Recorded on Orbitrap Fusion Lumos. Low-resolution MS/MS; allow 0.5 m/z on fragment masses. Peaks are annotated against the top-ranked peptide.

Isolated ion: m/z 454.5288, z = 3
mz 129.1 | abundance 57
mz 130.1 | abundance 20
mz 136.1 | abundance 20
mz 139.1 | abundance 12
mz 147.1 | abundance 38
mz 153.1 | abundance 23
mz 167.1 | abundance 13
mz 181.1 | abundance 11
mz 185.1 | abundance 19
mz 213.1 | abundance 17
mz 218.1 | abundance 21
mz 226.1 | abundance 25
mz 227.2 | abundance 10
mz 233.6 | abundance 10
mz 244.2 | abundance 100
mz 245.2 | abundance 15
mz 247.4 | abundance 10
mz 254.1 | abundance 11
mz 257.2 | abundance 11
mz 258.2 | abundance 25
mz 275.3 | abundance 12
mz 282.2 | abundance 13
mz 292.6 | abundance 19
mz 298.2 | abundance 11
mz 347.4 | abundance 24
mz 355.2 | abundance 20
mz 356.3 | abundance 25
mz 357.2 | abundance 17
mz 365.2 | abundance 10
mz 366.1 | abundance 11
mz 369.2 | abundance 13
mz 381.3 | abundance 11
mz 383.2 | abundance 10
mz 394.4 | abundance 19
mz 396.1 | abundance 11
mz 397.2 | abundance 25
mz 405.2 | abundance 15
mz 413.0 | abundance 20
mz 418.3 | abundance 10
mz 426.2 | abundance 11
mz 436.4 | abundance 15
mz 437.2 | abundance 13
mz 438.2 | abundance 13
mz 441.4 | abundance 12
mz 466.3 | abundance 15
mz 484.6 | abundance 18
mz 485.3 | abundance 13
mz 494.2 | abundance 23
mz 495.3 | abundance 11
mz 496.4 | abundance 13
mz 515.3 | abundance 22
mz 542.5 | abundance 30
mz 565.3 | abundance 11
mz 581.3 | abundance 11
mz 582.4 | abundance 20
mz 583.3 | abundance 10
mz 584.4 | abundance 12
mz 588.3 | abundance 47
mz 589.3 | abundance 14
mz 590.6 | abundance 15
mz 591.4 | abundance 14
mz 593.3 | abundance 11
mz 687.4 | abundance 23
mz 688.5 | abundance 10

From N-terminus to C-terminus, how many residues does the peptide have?
Its length is 12 residues.

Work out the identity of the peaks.
  147.1 y1 +K
  244.2 y2 +P
  588.3 y5 +SQE
  687.4 y6 +V
  413.0 y7++ +H
  441.4 y8++ +G
  542.5 y10++ +DS
  129.1 y1-H2O
  226.1 y2-H2O
  181.1 b2-H3PO4
  366.1 a3
  589.3 y5 isotope
  688.5 y6 isotope

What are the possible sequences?
T(ph)PDSGHVSQEPK
ID confidence: secure
Close rivals: none found